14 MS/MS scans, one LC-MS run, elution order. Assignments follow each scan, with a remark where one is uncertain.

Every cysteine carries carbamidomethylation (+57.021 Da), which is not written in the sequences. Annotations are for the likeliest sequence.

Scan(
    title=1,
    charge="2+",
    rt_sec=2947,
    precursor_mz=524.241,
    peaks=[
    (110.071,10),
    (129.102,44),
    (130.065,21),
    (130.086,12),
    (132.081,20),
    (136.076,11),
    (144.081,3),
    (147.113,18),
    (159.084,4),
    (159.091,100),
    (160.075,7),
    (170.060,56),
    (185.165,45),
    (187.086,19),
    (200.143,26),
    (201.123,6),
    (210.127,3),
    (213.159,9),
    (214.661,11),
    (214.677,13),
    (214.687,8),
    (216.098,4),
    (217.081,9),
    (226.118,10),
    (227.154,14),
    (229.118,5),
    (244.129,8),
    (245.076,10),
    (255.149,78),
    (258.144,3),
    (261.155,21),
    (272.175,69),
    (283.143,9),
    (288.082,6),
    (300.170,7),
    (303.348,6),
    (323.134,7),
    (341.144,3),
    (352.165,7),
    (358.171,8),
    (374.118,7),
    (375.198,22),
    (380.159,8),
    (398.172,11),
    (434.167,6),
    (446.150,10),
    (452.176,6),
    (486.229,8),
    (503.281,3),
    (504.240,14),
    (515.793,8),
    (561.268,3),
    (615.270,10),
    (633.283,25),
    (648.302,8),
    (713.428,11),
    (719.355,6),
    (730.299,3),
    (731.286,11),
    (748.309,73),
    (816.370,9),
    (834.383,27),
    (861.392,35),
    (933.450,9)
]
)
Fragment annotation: no assignments
Possible identities: unidentified

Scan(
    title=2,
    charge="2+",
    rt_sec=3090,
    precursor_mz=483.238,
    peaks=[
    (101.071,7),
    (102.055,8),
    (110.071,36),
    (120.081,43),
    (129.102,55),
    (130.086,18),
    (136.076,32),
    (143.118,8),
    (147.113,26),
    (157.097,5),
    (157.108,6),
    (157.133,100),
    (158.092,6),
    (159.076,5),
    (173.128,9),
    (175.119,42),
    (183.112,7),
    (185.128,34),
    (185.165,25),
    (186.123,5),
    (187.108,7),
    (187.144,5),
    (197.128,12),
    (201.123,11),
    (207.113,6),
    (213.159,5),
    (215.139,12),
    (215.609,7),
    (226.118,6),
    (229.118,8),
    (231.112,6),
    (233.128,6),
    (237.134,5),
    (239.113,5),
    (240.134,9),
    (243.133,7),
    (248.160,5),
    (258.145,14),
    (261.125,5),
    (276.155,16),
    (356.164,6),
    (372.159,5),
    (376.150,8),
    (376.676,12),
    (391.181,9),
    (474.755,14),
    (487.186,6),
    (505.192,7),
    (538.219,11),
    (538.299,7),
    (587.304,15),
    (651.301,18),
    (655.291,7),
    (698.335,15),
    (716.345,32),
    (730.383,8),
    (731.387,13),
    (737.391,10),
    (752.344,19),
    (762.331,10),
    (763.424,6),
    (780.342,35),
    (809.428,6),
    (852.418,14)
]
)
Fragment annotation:
102.055,immonium E
129.102,y1-H2O
130.086,y1-NH3
147.113,y1
157.133,a2
185.128,b2
258.145,y2-H2O
276.155,y2
376.150,internal LM(+15.99)D
391.181,y3
505.192,internal ELM(+15.99)D
538.219,y4
587.304,y5-CH4SO
651.301,y5
716.345,y6-CH4SO
762.331,y6-H2O
780.342,y6
Possible identities:
1. ALELM(+15.99)DEK picked at isotope +1 (very strong, 99%)

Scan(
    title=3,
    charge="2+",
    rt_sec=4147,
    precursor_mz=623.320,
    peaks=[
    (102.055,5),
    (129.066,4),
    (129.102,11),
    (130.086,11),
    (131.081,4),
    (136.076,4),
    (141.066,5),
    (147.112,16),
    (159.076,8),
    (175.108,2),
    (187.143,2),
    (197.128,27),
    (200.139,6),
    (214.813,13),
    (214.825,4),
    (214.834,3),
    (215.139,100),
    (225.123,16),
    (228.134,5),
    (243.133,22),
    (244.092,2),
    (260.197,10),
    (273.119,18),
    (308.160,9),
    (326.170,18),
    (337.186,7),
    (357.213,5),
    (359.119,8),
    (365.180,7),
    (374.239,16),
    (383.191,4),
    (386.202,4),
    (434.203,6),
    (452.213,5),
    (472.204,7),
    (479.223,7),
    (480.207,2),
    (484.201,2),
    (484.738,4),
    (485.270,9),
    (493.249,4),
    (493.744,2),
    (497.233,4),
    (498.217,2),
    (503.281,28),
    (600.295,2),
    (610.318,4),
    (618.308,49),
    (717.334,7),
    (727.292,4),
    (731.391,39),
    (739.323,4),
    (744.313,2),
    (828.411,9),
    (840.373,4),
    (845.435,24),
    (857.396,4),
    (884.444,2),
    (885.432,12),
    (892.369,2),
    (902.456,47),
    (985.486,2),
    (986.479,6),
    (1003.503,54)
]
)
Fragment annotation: no assignments
Possible identities: no confident match

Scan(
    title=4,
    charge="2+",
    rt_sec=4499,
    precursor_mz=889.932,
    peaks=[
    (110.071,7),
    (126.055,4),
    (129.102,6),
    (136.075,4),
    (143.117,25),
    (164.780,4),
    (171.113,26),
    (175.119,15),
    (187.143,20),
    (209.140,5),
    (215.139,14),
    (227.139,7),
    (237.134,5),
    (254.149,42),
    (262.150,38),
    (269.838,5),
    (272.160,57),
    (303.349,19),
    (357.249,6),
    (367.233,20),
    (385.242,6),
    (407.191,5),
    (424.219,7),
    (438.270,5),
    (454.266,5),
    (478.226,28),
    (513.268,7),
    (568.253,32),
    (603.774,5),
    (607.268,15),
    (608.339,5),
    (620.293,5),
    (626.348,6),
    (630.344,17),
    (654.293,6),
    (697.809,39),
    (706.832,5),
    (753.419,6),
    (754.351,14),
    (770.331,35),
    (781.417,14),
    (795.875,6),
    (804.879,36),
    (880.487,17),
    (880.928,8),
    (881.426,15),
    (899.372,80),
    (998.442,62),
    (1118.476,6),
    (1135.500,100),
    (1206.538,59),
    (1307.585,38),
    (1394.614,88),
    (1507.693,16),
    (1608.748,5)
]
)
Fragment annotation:
110.071,immonium H
136.075,immonium Y
143.117,a2
171.113,b2
175.119,y1
187.143,internal IT-CO
209.140,internal HV-CO
215.139,internal IT
237.134,internal HV
254.149,b3-H2O
272.160,b3
357.249,a4
367.233,b4-H2O
385.242,b4
454.266,b5-H2O
478.226,y4
568.253,y9^2+
603.774,y10^2+
607.268,y5
626.348,b7-H2O
654.293,y11^2+
697.809,y12^2+
753.419,a8
754.351,y13^2+
770.331,y6
781.417,b8
795.875,y14-H2O^2+
804.879,y14^2+
880.487,b9
880.928,p-H2O^2+
881.426,p-NH3^2+
899.372,y7
998.442,y8
1118.476,y9-NH3
1135.500,y9
1206.538,y10
1307.585,y11
1394.614,y12
1507.693,y13
1608.748,y14
Possible identities:
1. GITISTAHVEYESDTR (very strong, 99%)

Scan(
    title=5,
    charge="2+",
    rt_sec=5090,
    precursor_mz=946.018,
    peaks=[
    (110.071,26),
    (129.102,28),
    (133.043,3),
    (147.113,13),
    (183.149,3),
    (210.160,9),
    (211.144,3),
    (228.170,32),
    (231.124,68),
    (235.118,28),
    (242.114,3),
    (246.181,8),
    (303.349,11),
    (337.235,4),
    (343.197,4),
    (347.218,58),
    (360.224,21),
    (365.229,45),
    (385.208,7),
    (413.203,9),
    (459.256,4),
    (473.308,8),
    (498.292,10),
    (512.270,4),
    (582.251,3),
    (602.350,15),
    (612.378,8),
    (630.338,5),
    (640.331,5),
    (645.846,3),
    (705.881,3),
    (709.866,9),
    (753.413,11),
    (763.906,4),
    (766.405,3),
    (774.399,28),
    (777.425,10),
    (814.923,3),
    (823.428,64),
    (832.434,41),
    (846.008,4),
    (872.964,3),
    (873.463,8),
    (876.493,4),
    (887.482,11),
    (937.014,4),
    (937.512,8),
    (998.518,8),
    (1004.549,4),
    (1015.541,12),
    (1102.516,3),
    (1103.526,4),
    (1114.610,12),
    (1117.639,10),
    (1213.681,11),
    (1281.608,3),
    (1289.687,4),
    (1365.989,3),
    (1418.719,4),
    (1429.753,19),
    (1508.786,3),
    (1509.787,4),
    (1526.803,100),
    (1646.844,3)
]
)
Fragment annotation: no assignments
Possible identities: no confident match

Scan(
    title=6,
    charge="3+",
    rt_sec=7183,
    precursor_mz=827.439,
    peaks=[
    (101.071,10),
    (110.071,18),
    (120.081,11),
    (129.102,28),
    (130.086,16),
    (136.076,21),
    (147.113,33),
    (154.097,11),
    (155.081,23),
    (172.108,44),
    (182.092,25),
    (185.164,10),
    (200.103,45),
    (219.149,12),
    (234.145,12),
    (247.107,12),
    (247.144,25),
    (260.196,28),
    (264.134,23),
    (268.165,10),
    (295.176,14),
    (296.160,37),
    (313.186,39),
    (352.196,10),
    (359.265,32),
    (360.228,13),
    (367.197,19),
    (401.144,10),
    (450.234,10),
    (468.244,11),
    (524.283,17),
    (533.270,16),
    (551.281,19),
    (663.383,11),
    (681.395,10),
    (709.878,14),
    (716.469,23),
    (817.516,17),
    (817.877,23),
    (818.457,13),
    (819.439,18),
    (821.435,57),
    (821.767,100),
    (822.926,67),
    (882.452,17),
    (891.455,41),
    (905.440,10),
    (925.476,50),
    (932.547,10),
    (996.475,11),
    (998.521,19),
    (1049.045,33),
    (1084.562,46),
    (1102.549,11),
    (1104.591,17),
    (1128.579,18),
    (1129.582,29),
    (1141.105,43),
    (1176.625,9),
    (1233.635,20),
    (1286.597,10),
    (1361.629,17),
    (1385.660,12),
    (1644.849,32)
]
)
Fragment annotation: no assignments
Possible identities: not identified

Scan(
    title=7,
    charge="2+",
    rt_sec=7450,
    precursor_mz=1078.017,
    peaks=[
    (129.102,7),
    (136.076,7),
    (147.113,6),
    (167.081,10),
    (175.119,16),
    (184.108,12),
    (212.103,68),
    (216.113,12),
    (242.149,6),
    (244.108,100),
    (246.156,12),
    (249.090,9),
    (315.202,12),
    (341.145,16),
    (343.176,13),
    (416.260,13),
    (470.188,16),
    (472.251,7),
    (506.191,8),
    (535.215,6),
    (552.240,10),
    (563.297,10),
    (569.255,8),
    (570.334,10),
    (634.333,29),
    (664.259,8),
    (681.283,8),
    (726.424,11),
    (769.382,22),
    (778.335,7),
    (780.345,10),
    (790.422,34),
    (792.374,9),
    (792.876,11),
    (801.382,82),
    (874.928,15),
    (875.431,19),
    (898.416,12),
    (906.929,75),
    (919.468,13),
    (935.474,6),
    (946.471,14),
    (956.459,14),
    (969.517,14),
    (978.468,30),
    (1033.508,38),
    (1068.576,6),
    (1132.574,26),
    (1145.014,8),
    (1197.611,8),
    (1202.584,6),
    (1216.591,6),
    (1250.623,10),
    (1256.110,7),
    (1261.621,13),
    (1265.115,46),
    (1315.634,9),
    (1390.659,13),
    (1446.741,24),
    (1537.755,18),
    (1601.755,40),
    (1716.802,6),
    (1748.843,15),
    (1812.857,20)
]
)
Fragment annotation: no assignments
Possible identities: not identified

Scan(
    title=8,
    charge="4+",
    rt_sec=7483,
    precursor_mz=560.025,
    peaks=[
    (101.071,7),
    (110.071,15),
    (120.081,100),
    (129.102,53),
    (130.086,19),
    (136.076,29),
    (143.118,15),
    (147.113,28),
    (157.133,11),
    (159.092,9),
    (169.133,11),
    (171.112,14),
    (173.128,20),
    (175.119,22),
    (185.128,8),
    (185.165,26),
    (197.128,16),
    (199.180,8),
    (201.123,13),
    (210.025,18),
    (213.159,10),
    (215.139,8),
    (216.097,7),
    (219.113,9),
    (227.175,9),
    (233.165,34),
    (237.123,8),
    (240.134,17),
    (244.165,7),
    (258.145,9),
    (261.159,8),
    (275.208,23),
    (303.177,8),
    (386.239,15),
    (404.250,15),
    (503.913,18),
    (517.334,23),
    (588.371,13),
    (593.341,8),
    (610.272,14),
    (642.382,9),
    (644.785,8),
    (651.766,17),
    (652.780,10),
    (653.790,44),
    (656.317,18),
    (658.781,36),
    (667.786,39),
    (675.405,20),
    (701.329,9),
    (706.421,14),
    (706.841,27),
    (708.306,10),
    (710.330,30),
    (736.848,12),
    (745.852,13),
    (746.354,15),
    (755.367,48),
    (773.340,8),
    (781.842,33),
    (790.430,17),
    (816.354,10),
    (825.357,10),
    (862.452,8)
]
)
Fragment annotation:
120.081,immonium F
129.102,y1-H2O
130.086,y1-NH3
147.113,y1
216.097,internal ASG
233.165,a2
240.134,internal VAS-H2O
258.145,internal VAS
261.159,b2
275.208,y2
386.239,y3-H2O
404.250,y3
517.334,y4
588.371,y5
675.405,y6
701.329,y14^2+
736.848,y15^2+
Possible identities:
1. FLGNSFVASGGTASLDSAIEKK + a calcium ion in place of two protons (+37.947 Da) (site open) (weak, 40%)

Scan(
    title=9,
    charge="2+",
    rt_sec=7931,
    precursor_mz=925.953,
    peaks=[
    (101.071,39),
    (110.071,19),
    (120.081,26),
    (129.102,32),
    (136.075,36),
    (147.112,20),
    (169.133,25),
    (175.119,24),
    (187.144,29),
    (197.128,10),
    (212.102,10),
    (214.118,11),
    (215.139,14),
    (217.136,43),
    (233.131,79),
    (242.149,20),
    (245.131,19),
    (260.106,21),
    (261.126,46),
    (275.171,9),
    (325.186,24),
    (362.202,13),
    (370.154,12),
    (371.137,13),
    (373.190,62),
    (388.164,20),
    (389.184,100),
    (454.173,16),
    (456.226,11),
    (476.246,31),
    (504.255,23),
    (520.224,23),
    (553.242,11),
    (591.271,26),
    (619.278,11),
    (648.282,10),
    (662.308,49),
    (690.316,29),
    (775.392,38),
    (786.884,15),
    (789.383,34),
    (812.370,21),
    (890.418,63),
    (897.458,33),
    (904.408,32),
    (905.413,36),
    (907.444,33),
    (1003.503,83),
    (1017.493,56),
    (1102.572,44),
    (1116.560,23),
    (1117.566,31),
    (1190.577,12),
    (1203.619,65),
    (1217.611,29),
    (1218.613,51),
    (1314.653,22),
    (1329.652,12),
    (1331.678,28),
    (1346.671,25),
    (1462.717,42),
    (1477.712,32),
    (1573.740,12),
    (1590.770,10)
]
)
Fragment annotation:
101.071,immonium Q
175.119,y1
217.136,a2
245.131,b2
373.190,b3
388.164,internal QMQ
504.255,y5
619.278,y6
690.316,y7
789.383,y8
904.408,y9
905.413,y9 13C
1017.493,y10
1116.560,y11
1117.566,y11 13C
1217.611,y12
1218.613,y12 13C
Possible identities:
1. MIQMQTVLDVADNSGAR picked at isotope +2 (strong, 95%)

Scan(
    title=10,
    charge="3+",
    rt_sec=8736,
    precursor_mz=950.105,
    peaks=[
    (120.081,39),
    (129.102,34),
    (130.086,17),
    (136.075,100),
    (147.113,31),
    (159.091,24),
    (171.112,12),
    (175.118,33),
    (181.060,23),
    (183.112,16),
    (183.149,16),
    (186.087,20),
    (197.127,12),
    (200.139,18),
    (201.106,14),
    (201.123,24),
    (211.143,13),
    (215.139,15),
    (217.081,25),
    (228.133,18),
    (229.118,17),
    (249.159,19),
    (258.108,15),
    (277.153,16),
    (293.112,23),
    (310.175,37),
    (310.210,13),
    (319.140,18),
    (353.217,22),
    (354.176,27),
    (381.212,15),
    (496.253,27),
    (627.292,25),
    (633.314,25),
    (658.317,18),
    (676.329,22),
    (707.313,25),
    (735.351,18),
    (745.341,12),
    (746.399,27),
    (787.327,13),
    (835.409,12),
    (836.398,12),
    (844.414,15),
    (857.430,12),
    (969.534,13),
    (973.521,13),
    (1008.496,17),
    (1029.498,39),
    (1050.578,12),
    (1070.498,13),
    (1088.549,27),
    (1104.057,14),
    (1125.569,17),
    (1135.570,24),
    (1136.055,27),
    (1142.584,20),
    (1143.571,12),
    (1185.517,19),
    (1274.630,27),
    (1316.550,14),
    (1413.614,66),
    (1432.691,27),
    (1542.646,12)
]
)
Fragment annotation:
129.102,y1-H2O
130.086,y1-NH3
136.075,immonium Y
147.113,y1
159.091,immonium W
171.112,internal GI
186.087,internal GQ
200.139,a2
228.133,b2
249.159,internal IY-CO
277.153,internal IY
293.112,internal YE
310.175,y2
354.176,internal PAGQ
381.212,b4-NH3
496.253,y3
627.292,y4
658.317,b6-H2O
676.329,b6
707.313,y11^2+
844.414,b8
1029.498,b10
1070.498,y8
1125.569,b11-NH3
1142.584,b11
1185.517,y9
1316.550,y10
1413.614,y11
1542.646,y12
Possible identities:
1. QVGIYDPAGQLYEPMDSDQLMWYK picked at isotope +1 (very strong, 99%)

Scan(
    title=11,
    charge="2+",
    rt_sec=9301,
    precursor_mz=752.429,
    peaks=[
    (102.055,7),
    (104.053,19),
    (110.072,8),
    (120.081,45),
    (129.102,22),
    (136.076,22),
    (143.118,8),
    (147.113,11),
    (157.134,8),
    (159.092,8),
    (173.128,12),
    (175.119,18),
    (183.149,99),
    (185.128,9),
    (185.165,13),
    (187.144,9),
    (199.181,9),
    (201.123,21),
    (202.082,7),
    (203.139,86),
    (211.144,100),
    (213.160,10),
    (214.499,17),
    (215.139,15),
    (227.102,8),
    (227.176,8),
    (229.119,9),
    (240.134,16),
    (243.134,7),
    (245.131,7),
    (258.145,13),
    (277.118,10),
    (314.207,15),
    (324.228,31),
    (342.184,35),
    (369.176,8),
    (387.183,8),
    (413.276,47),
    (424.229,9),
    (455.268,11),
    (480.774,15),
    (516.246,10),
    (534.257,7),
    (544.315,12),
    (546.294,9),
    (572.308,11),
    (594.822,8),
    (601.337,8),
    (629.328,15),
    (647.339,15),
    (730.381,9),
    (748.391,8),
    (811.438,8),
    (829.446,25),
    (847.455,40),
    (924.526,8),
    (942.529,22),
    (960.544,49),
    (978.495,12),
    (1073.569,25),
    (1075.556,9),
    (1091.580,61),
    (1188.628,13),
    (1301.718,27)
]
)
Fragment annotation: no assignments
Possible identities: unknown

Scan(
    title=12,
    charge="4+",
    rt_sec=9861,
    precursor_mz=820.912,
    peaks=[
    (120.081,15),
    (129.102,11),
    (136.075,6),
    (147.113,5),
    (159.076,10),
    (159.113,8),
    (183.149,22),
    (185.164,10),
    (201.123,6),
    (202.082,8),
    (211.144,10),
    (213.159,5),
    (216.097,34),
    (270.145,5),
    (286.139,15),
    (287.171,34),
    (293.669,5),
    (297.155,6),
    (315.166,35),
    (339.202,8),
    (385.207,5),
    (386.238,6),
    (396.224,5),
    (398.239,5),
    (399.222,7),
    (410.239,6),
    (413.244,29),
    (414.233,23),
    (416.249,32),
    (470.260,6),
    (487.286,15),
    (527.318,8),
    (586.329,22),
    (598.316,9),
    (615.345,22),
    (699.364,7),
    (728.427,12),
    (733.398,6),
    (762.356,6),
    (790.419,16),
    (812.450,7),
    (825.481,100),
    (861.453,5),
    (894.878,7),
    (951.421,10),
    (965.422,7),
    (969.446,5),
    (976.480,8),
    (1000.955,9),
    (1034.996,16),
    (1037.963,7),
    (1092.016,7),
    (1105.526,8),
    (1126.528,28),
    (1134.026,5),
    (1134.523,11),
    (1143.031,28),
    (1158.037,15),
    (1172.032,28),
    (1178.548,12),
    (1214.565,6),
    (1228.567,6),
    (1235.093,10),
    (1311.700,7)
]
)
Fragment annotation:
120.081,immonium F
129.102,y1-H2O
147.113,y1
159.076,b2
183.149,internal PI-CO
185.164,internal VI-CO
201.123,y2-NH3
211.144,internal PI
213.159,internal VI
216.097,b3
270.145,internal APT
286.139,internal IGD
287.171,a4
297.155,b4-H2O
315.166,b4
339.202,internal PIQ
385.207,internal VIGD
386.238,a5
396.224,b5-H2O
398.239,y4-H2O
399.222,y4-NH3
410.239,internal PIQA
413.244,y8^2+
414.233,b5
416.249,y4
470.260,y5-NH3
487.286,y5
527.318,b6
598.316,y6-NH3
615.345,y6
699.364,b8
728.427,y7
812.450,b9
825.481,y8
1037.963,y19^2+
1134.026,y21-H2O^2+
1134.523,y21-NH3^2+
1143.031,y21^2+
1178.548,y22^2+
1235.093,y23^2+
Possible identities:
1. TGGVVIGDIIAPIFFNTAEDGGCIPIQAPTAK with a calcium ion in place of two protons (+37.947 Da); the site is not settled (strong, 90%)

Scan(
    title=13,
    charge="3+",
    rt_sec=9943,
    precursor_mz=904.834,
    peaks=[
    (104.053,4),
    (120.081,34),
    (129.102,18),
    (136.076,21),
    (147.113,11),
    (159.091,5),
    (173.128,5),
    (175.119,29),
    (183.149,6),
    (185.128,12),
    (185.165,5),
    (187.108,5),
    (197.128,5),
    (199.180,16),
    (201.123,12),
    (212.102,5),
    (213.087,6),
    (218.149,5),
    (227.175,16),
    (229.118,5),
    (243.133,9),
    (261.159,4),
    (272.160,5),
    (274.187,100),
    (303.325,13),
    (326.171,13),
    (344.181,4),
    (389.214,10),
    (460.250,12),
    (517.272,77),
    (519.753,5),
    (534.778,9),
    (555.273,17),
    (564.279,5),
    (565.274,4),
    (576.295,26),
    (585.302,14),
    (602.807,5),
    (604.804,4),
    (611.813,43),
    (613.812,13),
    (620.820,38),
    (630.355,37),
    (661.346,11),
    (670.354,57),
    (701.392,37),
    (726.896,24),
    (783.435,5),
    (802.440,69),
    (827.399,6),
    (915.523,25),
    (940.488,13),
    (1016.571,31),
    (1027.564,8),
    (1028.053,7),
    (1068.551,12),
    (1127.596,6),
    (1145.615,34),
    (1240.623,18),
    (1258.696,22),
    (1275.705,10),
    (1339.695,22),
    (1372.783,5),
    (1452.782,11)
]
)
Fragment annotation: no assignments
Possible identities: none found

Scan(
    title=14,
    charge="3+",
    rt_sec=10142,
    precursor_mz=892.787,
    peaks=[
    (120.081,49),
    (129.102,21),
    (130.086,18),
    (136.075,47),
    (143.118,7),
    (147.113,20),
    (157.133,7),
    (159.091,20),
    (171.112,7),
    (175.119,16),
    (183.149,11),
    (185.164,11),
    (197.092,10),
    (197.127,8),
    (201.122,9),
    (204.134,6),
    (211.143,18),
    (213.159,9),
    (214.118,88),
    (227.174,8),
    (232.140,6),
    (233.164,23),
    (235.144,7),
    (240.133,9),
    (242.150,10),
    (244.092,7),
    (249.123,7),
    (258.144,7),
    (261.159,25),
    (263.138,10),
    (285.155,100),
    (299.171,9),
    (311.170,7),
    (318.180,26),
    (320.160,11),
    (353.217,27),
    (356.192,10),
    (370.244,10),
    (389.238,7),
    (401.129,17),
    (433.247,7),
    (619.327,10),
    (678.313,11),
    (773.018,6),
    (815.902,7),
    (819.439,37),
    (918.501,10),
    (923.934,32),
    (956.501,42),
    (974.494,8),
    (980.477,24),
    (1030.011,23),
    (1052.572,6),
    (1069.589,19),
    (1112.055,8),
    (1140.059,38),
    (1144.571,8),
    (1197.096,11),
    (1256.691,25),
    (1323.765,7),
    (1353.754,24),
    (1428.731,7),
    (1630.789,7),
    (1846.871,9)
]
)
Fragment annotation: no assignments
Possible identities: no confident match

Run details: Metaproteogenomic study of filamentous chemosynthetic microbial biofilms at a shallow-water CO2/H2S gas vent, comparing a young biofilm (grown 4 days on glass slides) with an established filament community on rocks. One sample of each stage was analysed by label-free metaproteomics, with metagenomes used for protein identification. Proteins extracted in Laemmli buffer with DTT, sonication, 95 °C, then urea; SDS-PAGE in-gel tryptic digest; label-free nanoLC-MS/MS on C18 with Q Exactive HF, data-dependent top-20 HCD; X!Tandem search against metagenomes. Experimental condition: organism: microbial mat metagenome (Epsilon- and Gammaproteobacteria); material: filamentous microbial biofilm; setting: shallow-water marine gas vent, about 3 m depth; extract: total protein, Laemmli buffer and urea, in-gel trypsin digest; method: label-free nanoLC-MS/MS, C18, Q Exactive HF, data-dependent acquisition. Proteins were cut into peptides with trypsin.